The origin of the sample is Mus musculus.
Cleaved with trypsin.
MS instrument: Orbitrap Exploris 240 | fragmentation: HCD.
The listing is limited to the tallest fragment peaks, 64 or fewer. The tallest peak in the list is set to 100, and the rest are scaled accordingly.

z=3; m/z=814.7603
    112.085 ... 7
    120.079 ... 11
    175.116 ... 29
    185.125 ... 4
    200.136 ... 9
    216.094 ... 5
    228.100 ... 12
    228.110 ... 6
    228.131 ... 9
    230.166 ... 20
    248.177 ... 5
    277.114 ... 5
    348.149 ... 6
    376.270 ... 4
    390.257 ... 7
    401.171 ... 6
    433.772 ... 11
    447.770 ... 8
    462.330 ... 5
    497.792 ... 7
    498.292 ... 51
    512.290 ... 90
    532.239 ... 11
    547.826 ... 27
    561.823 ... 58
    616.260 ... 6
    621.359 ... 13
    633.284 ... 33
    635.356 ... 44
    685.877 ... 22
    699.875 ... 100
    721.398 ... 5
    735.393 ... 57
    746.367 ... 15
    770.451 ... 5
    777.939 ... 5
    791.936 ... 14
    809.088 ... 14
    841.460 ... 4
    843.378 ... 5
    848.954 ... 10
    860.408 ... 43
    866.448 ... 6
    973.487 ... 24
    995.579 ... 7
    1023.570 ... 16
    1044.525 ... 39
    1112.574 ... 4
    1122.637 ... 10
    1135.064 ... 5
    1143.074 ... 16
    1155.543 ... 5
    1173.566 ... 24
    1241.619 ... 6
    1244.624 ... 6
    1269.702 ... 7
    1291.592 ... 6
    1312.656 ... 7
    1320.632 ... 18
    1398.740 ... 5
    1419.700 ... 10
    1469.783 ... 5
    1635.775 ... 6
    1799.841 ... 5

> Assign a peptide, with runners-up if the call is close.
  [TMT6plex]-GK[TMT6plex]YSEVFEAINITNNER, probability 0.99

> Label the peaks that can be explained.
112.085 = imm. R-NH3 | 120.079 = imm. F | 175.116 = y1+ | 185.125 = int(AI) | 200.136 = int(IN-CO) | 216.094 = int(TN) | 228.131 = int(IN) | 230.166 = intact tag | 277.114 = int(FE) | 348.149 = int(FEA) | 401.171 = y3-NH3+ | 447.770 = b4++ | 512.290 = b5++ | 532.239 = y4+ | 561.823 = b6++ | 616.260 = y5-NH3+ | 633.284 = y5+ | 635.356 = b7++ | 699.875 = b8++ | 735.393 = b9++ | 746.367 = y6+ | 791.936 = b10++ | 809.088 = parent-NH3+++ | 843.378 = y7-NH3+ | 848.954 = b11++ | 860.408 = y7+ | 973.487 = y8+ | 995.579 = a5+ | 1023.570 = b5+ | 1044.525 = y9+ | 1122.637 = b6+ | 1173.566 = y10+ | 1269.702 = b7+ | 1320.632 = y11+ | 1398.740 = b8+ | 1419.700 = y12+ | 1469.783 = b9+ | 1635.775 = y14+

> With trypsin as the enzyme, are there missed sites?
The chain stayed uncut after K2, which makes 1.

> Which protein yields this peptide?
Casein kinase II subunit alpha' (Csnk2a2, O54833), residues 49 to 65.

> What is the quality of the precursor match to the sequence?
Error in ppm: -15.0 (calculated m/z 814.7725).